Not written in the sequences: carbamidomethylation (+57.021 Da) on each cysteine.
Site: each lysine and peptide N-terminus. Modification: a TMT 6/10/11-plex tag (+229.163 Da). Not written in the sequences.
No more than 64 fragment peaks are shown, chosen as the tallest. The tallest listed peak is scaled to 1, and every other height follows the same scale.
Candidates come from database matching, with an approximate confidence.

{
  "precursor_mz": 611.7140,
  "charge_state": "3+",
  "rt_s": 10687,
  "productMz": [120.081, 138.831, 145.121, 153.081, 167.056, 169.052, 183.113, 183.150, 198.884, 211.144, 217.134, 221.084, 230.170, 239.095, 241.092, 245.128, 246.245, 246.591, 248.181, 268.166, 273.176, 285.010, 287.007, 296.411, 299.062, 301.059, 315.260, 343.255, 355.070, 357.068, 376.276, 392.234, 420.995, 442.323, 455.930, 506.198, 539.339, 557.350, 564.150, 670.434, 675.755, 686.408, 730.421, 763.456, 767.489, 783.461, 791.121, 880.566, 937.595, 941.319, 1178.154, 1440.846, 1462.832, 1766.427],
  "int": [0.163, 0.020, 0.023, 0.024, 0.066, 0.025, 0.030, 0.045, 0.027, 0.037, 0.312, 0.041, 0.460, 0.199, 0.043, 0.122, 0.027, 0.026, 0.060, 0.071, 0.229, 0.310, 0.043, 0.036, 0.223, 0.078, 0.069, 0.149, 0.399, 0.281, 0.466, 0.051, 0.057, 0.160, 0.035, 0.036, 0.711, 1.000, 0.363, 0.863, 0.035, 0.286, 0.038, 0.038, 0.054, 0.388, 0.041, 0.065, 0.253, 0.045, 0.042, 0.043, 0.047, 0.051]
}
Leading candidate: LVDLPLGLPFYK
How sure: 0.99
Modified residues: only the fixed ones
Elemental formula: C85[13C]8H147N15[15N]2O20
Error: -0.9 ppm
Explained intensity: 65%
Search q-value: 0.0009
Residues the ladder does not order: none
Fragment ions:
120.081: F immonium
183.150: int LP-CO
211.144: int LP
217.134: int PF-CO
230.170: cleaved tag
245.128: int PF
268.166: int PLG
315.260: a1
343.255: b1
376.276: y1
392.234: y4²⁺
442.323: b2
539.339: y2
557.350: b3
670.434: b4
686.408: y3
767.489: b5
783.461: y4
880.566: b6
937.595: b7

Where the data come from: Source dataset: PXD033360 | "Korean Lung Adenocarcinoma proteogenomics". The sample under study is from Homo sapiens. Experimental condition: material: lung tissue; clinical group: never-smoker lung adenocarcinoma without EGFR or ALK alteration; extract: tryptic peptides, high-pH reversed-phase fraction, global proteome; fraction: 5. Protease for the digest: trypsin. Instrument: Q Exactive; fragmentation: HCD.